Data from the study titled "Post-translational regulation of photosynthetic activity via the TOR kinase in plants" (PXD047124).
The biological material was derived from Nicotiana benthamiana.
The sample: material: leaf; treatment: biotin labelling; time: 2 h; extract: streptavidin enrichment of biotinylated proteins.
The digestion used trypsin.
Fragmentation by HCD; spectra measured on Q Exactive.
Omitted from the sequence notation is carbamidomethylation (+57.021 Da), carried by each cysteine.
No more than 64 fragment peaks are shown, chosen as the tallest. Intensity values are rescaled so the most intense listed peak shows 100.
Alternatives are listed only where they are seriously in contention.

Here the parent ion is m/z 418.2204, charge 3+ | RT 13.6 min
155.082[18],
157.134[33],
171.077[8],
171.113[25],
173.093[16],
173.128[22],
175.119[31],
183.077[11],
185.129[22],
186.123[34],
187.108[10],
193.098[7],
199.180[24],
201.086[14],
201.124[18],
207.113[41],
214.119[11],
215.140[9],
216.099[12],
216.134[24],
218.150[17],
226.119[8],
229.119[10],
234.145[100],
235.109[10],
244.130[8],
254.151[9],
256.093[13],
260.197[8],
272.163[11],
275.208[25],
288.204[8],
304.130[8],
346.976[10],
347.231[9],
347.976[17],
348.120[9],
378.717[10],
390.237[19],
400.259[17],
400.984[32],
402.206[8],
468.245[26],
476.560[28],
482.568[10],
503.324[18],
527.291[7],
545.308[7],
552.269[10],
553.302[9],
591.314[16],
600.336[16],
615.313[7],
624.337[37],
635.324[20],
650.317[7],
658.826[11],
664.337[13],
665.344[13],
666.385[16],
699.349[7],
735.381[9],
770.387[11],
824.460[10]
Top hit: EAVEGTYIDKK, fairly confident; else EAIEGSYIDKK, doubtful
Different peptides fit this precursor.
Monoisotopic mass: 1251.6347 Da; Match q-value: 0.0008; Measured neutral mass: 1251.639 Da
Assignments (first sequence): 275.208 [y2]; 390.237 [y3]; 503.324 [y4]; 666.385 [y5]; 824.460 [y7]; 201.086 [b2]; 187.108 [y3-NH3++]; 468.245 [y8-H2O++]; 553.302 [y10-H2O++]; 183.077 [b2-H2O]; 173.093 [a2]; 272.163 [a3]